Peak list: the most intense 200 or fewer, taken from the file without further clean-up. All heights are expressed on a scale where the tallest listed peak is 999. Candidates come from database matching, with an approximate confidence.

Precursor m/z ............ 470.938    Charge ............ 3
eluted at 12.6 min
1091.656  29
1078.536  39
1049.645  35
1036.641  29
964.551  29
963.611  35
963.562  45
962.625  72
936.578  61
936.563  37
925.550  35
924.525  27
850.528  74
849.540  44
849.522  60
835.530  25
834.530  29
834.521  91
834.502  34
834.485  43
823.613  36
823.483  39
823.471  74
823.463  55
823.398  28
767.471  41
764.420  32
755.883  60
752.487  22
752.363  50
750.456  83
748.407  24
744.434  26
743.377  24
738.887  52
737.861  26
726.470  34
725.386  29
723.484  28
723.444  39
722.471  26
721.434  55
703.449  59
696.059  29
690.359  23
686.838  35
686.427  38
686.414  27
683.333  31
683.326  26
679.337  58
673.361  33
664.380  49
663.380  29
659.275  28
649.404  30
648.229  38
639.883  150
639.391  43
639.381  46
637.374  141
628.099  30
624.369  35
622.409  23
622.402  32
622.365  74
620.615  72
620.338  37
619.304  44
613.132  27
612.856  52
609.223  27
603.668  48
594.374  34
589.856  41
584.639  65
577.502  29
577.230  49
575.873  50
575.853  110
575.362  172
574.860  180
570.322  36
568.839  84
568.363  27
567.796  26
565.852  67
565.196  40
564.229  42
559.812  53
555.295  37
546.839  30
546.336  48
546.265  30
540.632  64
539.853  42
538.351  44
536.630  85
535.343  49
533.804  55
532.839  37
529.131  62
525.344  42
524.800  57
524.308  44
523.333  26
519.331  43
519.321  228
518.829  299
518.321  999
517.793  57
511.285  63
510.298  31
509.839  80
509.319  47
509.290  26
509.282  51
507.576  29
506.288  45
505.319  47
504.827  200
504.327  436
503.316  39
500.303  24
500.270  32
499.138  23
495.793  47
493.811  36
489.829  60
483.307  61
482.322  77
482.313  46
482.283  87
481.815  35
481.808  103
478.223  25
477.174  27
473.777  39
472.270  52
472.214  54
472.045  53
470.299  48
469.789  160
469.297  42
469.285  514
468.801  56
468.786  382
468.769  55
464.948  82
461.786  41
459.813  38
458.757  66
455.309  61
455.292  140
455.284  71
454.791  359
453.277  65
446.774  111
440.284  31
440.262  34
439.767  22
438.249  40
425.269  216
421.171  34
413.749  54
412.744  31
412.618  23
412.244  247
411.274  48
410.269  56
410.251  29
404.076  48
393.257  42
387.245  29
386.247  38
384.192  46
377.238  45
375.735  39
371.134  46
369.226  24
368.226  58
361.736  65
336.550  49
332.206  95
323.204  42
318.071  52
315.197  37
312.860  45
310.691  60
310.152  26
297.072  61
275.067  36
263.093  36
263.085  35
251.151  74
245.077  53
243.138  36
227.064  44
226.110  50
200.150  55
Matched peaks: y2-H2O = 245.08; y2 = 263.09; internal-TAH = 310.15; b3 = 315.20; b4-H2O = 368.23; b4-H2O iso1 = 369.23; b4 = 386.25; b8++ = 412.24; b8++ iso1 = 412.74; internal-KTAH = 438.25; b9++ = 468.79; b10-H2O++ = 509.32; b10++ = 518.32; b11-H2O++ = 565.85; y5-H2O = 570.32; b11++ = 574.86; b11++ iso1 = 575.36; y11++ = 612.86; b12++ = 639.38; b7 = 686.43; y6 = 725.39; b8 = 823.47; b9 = 936.58
Candidate peptides:
- SVKAKTAHIVLED: confident, 99%
Formula: C62H107N17O20; Calculated mass: 1409.7878 Da; Share of listed intensity explained: 21%; Backbone bonds with an ion: 9 of 12; Order not shown by the fragments: S1-V2, K5-A7

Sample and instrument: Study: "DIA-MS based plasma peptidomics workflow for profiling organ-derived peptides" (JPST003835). Species sampled: Mus musculus. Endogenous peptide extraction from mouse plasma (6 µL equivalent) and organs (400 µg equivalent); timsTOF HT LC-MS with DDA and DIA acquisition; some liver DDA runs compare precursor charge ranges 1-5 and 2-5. Sample conditions: material: liver; extract: endogenous peptide extract. These peptides were analyzed without prior protease digestion. The mass spectrometer used for acquisition was timsTOF HT.